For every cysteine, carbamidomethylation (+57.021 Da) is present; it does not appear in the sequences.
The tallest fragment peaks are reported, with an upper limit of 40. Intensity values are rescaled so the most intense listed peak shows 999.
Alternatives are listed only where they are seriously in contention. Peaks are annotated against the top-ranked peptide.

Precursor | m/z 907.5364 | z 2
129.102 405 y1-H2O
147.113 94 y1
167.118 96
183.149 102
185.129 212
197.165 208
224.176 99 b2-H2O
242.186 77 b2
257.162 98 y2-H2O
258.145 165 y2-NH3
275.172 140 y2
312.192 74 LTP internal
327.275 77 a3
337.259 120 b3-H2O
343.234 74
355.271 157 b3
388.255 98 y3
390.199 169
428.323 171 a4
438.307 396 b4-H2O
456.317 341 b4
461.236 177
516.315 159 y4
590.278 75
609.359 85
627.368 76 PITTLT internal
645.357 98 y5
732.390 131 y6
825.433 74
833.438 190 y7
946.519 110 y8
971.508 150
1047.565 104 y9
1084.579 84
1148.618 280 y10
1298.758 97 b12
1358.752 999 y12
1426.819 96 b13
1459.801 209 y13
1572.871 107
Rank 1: KLLTPITTLTSEQIQK [very high]
Elemental formula: C81H144N20O26 | Calculated mass: 1813.0561 Da | Intensity explained: 76% | Source protein: Collagen alpha-3(VI) chain (COL6A3, P12111) | Observed mass: 1813.058 Da | Order taken from the database: K1-L2, P5-I6

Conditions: Origin (species): Homo sapiens. Sample details: clinical group: histologically normal; time: adult; material: urinary bladder; extract: basic reversed-phase peptide fractionation; method: basic reversed-phase fractionation, LTQ Orbitrap Elite; fraction: 23. Fragmentation type: HCD.